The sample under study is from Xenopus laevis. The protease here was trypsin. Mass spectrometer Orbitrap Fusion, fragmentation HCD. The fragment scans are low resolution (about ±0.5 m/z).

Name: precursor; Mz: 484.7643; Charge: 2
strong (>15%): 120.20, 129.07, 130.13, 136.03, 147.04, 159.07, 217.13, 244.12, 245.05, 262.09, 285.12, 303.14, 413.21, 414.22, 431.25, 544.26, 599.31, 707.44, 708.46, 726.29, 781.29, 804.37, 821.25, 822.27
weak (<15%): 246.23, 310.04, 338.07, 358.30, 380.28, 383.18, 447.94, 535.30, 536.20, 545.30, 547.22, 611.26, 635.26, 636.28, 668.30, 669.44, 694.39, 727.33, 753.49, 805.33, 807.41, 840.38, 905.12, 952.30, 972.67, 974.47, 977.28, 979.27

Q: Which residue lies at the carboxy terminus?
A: Lysine, written K.

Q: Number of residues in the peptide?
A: Residues: 8.

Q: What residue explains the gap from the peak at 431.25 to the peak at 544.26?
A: A residue mass of 113.08, that of leucine or isoleucine (L/I), matches the observed gap of 113.01.

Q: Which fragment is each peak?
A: y1+ (147.04) | y3+ (303.14) | y4+ (431.25) | y5+ (544.26) | y6+ (707.44) | y7+ (821.25) | b2+ (262.09) | y1-H2O+ (129.07) | y3-H2O+ (285.12) | y4-H2O+ (413.21) | y4-NH3+ (414.22) | b2-H2O+ (244.12) | b2-NH3+ (245.05) | b7-H2O+ or y7-NH3+ (804.37) | imm(Y) (136.03) | y6+ isotope (708.46)

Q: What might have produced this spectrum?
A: FNYIQGVK
Certainty: 99%